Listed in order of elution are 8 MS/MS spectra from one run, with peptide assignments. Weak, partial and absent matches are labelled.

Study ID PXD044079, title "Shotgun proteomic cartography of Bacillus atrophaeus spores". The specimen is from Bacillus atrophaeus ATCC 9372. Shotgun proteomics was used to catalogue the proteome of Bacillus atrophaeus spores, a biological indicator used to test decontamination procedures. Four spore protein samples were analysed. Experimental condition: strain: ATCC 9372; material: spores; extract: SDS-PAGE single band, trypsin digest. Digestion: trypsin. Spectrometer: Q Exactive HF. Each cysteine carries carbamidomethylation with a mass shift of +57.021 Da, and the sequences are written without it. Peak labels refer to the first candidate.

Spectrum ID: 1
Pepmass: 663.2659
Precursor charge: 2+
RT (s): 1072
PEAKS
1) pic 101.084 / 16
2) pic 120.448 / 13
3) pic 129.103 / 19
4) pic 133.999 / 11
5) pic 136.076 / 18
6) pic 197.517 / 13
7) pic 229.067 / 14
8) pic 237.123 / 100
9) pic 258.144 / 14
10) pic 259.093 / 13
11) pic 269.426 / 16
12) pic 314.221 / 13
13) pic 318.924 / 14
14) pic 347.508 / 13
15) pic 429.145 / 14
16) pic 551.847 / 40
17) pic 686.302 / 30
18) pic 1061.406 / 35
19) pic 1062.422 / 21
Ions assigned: 686.30 is y5, 1061.41 is y8 +DEM, 129.10 is y1-H2O, 258.14 is y2-NH3, 237.12 is a2, 136.08 is Y immonium
Peptide: TYDEMHCNQK [60%]

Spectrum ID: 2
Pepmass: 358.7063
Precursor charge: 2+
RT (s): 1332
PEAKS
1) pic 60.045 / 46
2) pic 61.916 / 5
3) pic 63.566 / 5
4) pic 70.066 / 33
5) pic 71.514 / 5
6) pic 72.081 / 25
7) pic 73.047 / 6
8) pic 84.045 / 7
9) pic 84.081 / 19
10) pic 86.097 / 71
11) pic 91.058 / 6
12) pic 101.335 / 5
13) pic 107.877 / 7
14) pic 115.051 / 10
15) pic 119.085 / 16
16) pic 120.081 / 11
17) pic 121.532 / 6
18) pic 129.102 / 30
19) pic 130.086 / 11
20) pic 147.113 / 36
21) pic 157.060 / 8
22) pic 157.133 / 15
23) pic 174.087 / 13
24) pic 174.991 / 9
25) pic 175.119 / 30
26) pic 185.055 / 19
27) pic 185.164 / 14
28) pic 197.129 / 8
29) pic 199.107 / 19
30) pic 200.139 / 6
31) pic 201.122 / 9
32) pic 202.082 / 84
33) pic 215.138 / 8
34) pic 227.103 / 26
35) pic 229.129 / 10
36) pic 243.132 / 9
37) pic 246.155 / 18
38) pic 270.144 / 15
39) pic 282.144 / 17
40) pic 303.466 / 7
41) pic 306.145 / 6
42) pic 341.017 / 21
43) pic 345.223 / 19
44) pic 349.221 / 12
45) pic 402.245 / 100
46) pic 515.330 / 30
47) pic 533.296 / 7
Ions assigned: 175.12 is y1 +R, 246.16 is y2 +A, 345.22 is y3 +V, 402.25 is y4 +G, 515.33 is y5 +I, 202.08 is b2 +SN, 229.13 is y2-NH3, 185.06 is b2-NH3, 60.05 is a1, 174.09 is a2, 72.08 is V immonium, 86.10 is L/I immonium
Peptide: SNIGVAR [99%]
From protein: Multifunctional fusion protein (secD, A0ABN3ZG29); Organism: Bacillus atrophaeus; Residues whose order the peaks leave open: S1-N2

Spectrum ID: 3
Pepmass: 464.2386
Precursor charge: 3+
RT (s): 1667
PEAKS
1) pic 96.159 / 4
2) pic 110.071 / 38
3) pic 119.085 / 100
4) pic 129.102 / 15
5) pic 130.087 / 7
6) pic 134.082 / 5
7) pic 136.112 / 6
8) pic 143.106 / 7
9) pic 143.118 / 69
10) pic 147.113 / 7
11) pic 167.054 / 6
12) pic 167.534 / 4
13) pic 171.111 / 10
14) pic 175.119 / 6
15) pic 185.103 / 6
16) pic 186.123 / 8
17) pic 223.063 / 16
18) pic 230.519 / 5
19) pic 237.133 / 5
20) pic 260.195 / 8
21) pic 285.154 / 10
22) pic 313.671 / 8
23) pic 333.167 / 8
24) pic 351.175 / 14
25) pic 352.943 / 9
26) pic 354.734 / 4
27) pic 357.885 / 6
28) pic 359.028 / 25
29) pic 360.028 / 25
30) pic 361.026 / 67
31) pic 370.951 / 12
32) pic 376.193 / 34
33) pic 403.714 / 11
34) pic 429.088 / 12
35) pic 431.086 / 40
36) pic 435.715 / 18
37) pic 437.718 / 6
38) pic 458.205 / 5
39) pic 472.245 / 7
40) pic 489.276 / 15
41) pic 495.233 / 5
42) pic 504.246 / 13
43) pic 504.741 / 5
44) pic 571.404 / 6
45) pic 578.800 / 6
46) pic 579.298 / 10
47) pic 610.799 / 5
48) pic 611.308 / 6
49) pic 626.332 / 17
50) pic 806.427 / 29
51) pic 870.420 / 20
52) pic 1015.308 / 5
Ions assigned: 175.12 is y1 +R, 376.19 is y4 +GGS, 489.28 is y5 +I, 626.33 is y6 +H, 313.67 is y6++, 870.42 is y8 +PM(ox), 435.72 is y8++, 504.25 is y9++ +H, 610.80 is y11++ +NV, 171.11 is b2 +GL, 285.15 is b3 +N, 472.25 is y5-NH3, 806.43 is y8-CH4SO, 403.71 is y8-CH4SO++, 495.23 is y9-H2O++, 578.80 is y11-CH4SO++, 143.12 is a2, 351.18 is int. NVH, 110.07 is H immonium
Peptide: GLNVHPM(ox)HIGGSR [99%]
From protein: UPF0173 metal-dependent hydrolase BATR1942_12435 (BATR1942_12435, A0ABM5LZS8); Organism: Bacillus atrophaeus; Residues whose order the peaks leave open: G1-L2, P6-M7, G10-S12

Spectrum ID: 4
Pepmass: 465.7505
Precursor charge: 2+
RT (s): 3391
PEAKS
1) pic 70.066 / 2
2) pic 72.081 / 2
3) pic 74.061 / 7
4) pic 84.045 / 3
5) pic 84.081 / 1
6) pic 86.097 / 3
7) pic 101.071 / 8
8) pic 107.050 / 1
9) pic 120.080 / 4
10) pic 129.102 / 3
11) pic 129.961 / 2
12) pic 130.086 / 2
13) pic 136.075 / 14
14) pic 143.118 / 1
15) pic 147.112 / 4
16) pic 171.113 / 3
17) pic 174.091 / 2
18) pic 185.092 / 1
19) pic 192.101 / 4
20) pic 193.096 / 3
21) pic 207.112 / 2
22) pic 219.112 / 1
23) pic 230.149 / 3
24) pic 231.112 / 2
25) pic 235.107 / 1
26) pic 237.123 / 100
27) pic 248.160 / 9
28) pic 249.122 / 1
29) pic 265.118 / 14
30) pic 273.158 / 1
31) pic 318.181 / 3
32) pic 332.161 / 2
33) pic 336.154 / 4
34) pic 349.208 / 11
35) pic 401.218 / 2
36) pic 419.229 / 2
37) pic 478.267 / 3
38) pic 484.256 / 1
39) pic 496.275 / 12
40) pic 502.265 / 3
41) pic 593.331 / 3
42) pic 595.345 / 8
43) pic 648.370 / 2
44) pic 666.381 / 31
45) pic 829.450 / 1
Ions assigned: 147.11 is y1 +K, 248.16 is y2 +T, 349.21 is y3 +T, 496.28 is y4 +F, 595.35 is y5 +V, 666.38 is y6 +A, 829.45 is y7 +Y, 265.12 is b2 +TY, 336.15 is b3 +A, 129.10 is y1-H2O, 130.09 is y1-NH3, 230.15 is y2-H2O, 478.27 is y4-H2O, 648.37 is y6-H2O, 74.06 is a1, 237.12 is a2, 143.12 is int. AV-CO, 171.11 is int. AV, 207.11 is int. YA-CO, 231.11 is int. FT-H2O, 235.11 is int. YA, 249.12 is int. FT, 318.18 is int. AVF, 419.23 is int. AVFT, 72.08 is V immonium, 84.08 is K-NH3 immonium, 120.08 is F immonium, 136.08 is Y immonium
Peptide: TYAVFTTK [99%]
From protein: Processing protease (BATR1942_06235, A0ABM5LWW2); Organism: Bacillus atrophaeus; Residues whose order the peaks leave open: none

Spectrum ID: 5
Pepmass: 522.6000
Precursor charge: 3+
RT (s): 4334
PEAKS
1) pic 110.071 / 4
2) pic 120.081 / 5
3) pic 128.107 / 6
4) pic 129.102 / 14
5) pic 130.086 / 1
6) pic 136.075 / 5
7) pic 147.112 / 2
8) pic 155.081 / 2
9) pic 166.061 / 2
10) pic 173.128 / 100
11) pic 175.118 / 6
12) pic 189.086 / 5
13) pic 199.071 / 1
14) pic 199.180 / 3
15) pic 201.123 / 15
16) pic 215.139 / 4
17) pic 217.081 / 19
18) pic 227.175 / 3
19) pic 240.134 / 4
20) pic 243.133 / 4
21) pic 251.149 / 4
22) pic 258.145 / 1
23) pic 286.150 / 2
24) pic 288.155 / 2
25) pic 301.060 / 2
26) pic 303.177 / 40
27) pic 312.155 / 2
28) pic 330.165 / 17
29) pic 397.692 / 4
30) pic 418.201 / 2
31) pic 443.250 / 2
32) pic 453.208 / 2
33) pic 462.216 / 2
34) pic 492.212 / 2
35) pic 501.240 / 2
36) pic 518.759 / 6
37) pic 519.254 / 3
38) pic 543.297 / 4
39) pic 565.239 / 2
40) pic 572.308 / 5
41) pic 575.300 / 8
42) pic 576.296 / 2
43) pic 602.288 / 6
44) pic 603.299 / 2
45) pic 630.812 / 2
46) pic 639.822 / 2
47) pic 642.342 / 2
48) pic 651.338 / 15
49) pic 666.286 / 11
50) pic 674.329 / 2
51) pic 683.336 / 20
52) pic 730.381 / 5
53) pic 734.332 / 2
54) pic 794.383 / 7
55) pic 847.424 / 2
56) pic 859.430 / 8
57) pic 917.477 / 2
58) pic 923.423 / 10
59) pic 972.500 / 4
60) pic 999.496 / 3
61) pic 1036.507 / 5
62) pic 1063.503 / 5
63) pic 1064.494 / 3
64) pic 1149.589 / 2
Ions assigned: 175.12 is y1 +R, 303.18 is y2 +Q, 418.20 is y3 +D, 565.24 is y4 +M(ox), 666.29 is y5 +T, 794.38 is y6 +K, 397.69 is y6++, 923.42 is y7 +E, 462.22 is y7++, 1036.51 is y8 +L, 518.76 is y8++, 1149.59 is y9 +L, 575.30 is y9++, 639.82 is y10++ +E, 683.34 is y11++ +S, 201.12 is b2 +SI, 288.16 is b3 +S, 286.15 is y2-NH3, 501.24 is y4-CH4SO, 602.29 is y5-CH4SO, 730.38 is y6-CH4SO, 859.43 is y7-CH4SO, 453.21 is y7-H2O++, 543.30 is y9-CH4SO++, 630.81 is y10-H2O++, 651.34 is y11-CH4SO++, 674.33 is y11-H2O++, 173.13 is a2, 189.09 is int. SE-CO, 199.07 is int. SE-H2O, 199.18 is int. LL-CO, 215.14 is int. EL-CO, 217.08 is int. SE, 227.18 is int. LL, 240.13 is int. EK-H2O, 243.13 is int. EL, 258.15 is int. EK, 312.16 is int. ISE-H2O, 330.17 is int. ISE, 443.25 is int. ISEL, 492.21 is int. KTM(ox)D
Peptide: SISELLEKTM(ox)DQR [99%]
From protein: Transcriptional regulator for sigma-G-dependent genes (BATR1942_18890, A0ABM5M3G8); Organism: Bacillus atrophaeus; Residues whose order the peaks leave open: S1-I2

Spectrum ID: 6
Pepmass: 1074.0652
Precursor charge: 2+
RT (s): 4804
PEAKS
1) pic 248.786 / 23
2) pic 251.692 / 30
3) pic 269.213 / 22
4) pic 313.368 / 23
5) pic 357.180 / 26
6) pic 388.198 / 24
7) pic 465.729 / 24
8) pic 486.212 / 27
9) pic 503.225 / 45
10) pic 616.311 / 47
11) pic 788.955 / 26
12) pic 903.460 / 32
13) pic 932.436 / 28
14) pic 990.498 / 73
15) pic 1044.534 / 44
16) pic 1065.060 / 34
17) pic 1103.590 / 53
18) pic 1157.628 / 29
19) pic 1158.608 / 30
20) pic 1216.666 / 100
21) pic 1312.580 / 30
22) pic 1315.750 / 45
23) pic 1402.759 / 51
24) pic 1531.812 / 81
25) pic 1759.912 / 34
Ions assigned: 903.46 is y7, 990.50 is y8 +S, 1103.59 is y9 +I, 1216.67 is y10 +L, 1315.75 is y11 +V, 1402.76 is y12 +S, 1531.81 is y13 +E, 1759.91 is y15 +DI, 388.20 is b3 +MKQ, 503.23 is b4 +D, 616.31 is b5 +I, 1044.53 is b9, 1157.63 is b10 +I, 1065.06 is p-H2O++
Peptide: MKQDIESVLISEEEIQKK [90%]
From protein: Hypoxanthine phosphoribosyltransferase (BATR1942_18950, A0ABN3ZKK4); Organism: Bacillus atrophaeus; Residues whose order the peaks leave open: M1-Q3, E12-K18

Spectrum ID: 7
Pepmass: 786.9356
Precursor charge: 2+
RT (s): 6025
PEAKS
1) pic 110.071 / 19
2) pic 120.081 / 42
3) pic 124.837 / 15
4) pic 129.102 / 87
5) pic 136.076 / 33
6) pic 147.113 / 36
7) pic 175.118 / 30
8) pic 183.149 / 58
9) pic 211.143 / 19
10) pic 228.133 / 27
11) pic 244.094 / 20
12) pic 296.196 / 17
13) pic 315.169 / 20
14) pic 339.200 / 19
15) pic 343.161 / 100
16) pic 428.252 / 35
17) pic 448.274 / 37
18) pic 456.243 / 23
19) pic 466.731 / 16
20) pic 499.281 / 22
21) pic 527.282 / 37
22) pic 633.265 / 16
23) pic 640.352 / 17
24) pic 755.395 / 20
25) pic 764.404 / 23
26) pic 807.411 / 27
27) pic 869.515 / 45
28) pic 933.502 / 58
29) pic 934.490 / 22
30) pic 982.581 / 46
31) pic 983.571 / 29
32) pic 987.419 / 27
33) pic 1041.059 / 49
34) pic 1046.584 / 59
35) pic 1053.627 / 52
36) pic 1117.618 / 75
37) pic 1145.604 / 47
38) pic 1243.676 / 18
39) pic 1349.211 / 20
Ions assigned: 147.11 is y1 +K, 448.27 is y4 +TSL, 933.50 is y9, 1046.58 is y10 +L, 1117.62 is y11 +A, 228.13 is b3 +AGV, 343.16 is b4 +D, 456.24 is b5 +I, 527.28 is b6 +A, 129.10 is y1-H2O, 982.58 is y10-CH4SO, 1053.63 is y11-CH4SO, 499.28 is a6, 339.20 is int. PAAV
Peptide: AGVDIALM(ox)PAAVTSLK [90%]
From protein: beta-N-acetylhexosaminidase (BATR1942_19470, A0ABM5M3L6); Organism: Bacillus atrophaeus; Residues whose order the peaks leave open: A1-V3, M8-V12, T13-L15

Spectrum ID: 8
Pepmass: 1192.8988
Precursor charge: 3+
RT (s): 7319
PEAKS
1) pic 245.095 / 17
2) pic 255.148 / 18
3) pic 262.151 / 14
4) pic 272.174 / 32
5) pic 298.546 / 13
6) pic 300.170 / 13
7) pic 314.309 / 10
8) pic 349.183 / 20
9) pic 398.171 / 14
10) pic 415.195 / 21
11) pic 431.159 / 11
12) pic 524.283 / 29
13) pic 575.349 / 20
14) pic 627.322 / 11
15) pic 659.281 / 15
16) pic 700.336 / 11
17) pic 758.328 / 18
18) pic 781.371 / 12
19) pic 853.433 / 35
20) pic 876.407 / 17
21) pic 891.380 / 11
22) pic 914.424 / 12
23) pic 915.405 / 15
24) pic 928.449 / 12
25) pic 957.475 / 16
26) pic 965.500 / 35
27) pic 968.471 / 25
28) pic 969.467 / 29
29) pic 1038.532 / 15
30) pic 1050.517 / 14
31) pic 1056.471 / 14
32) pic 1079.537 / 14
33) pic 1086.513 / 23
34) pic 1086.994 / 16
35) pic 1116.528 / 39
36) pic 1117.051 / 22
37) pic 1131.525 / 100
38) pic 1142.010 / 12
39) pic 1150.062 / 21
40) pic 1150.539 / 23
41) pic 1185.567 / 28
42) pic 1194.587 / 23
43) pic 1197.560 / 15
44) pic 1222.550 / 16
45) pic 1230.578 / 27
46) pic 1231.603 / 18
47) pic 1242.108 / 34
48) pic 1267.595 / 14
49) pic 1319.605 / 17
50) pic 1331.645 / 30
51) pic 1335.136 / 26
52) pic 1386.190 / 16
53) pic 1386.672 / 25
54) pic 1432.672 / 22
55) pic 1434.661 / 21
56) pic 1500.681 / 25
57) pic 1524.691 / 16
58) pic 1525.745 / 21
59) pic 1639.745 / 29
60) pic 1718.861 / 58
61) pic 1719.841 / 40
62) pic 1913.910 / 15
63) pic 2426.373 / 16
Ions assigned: 262.15 is y2 +SR, 524.28 is y4 +YV, 781.37 is y7 +AAD, 965.50 is y9 +LA, 1718.86 is y17, 928.45 is y18++ +H, 1150.06 is y22++, 1185.57 is y23++ +A, 1242.11 is y24++ +L, 1335.14 is y25++ +W, 300.17 is b2 +WL, 415.20 is b3 +D, 1434.66 is y27-NH3++, 272.17 is a2
Peptide: WLDYNDTWLAAEWGHPSDNLGGILAAADYVSR [90%]
From protein: 2-methylcitrate dehydratase (prpD, A0ABM5LYS3); Organism: Bacillus atrophaeus; Residues whose order the peaks leave open: W1-L2, Y4-T7, A11-G14, P16-I23, L24-A25, A26-D28, Y29-V30, S31-R32